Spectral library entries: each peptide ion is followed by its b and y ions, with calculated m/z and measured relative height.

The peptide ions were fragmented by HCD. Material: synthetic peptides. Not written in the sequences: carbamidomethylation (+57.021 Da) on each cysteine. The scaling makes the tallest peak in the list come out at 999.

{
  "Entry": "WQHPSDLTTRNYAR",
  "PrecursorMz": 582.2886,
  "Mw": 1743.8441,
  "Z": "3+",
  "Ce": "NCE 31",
  "ms2": [[175.119, 50, "y_1"], [315.145, 50, "b_2"], [452.204, 120, "b_3"], [497.775, 180, "y_8^2"], [555.289, 20, "y_9^2"], [598.805, 50, "y_10^2"], [647.331, 999, "y_11^2"], [715.860, 589, "y_12^2"], [779.890, 40, "y_13^2"], [780.411, 30, "y_6"]]
}

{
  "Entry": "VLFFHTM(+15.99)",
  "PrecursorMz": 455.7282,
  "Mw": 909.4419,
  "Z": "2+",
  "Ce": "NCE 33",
  "ms2": [[213.160, 529, "b_2"], [267.101, 240, "y_2"], [404.160, 769, "y_3"], [551.228, 360, "y_4"], [698.297, 999, "y_5"], [811.381, 340, "y_6"]]
}

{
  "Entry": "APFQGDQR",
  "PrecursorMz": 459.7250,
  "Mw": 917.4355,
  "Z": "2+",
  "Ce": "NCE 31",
  "ms2": [[169.097, 230, "b_2"], [175.119, 40, "y_1"], [303.178, 999, "y_2"], [316.166, 50, "b_3"], [375.680, 40, "y_6^2"], [424.206, 460, "y_7^2"], [444.224, 40, "b_4"], [475.226, 440, "y_4"], [603.284, 679, "y_5"], [616.273, 50, "b_6"], [750.353, 989, "y_6"], [847.406, 130, "y_7"]]
}

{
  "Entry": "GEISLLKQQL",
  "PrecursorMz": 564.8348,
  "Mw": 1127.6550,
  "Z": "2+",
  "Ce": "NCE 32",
  "ms2": [[132.102, 170, "y_1"], [187.071, 999, "b_2"], [260.160, 110, "y_2"], [300.155, 350, "b_3"], [371.229, 20, "b_7^2"], [371.745, 20, "y_6^2"], [387.187, 340, "b_4"], [388.219, 210, "y_3"], [435.258, 20, "b_8^2"], [499.287, 250, "b_9^2"], [500.271, 180, "b_5"], [516.314, 869, "y_4"], [613.356, 130, "b_6"], [629.398, 799, "y_5"], [741.451, 20, "b_7"], [742.482, 330, "y_6"], [829.514, 839, "y_7"], [869.509, 210, "b_8"], [942.598, 100, "y_8"], [997.568, 70, "b_9"]]
}

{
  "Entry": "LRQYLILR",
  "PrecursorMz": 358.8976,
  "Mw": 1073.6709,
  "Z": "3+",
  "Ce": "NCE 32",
  "ms2": [[175.119, 879, "y_1"], [270.192, 230, "b_2"], [288.203, 519, "y_2"], [398.251, 460, "b_3"], [401.287, 999, "y_3"], [481.301, 60, "y_7^2"], [514.371, 230, "y_4"], [561.314, 440, "b_4"], [674.398, 110, "b_5"]]
}

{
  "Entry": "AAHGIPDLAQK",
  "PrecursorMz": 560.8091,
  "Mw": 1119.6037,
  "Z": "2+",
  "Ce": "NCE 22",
  "ms2": [[147.113, 50, "y_1"], [275.171, 30, "y_2"], [280.140, 200, "b_3"], [337.162, 90, "b_4"], [346.208, 20, "y_3"], [423.727, 20, "b_9^2"], [450.246, 330, "b_5"], [459.293, 140, "y_4"], [489.772, 999, "y_9^2"], [525.291, 80, "y_10^2"], [662.326, 100, "b_7"], [671.372, 430, "y_6"], [775.410, 30, "b_8"], [784.456, 60, "y_7"], [841.478, 350, "y_8"], [846.447, 50, "b_9"], [974.505, 50, "b_10"]]
}

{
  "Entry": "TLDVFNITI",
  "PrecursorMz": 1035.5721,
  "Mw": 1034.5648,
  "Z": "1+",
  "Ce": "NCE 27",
  "ms2": [[215.139, 100, "b_2"], [233.150, 100, "y_2"], [330.166, 440, "b_3"], [429.234, 380, "b_4"], [576.303, 230, "b_5"], [607.345, 120, "y_5"], [690.346, 400, "b_6"], [803.430, 999, "b_7"], [904.477, 150, "b_8"]]
}

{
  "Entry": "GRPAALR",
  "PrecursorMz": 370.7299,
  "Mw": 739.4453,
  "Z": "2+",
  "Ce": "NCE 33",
  "ms2": [[175.119, 619, "y_1"], [214.130, 280, "b_2"], [227.132, 10, "b_5^2"], [264.169, 290, "y_5^2"], [288.203, 40, "y_2"], [342.219, 60, "y_6^2"], [359.240, 80, "y_3"], [382.220, 50, "b_4"], [430.277, 210, "y_4"], [453.257, 350, "b_5"], [527.330, 999, "y_5"], [566.341, 110, "b_6"]]
}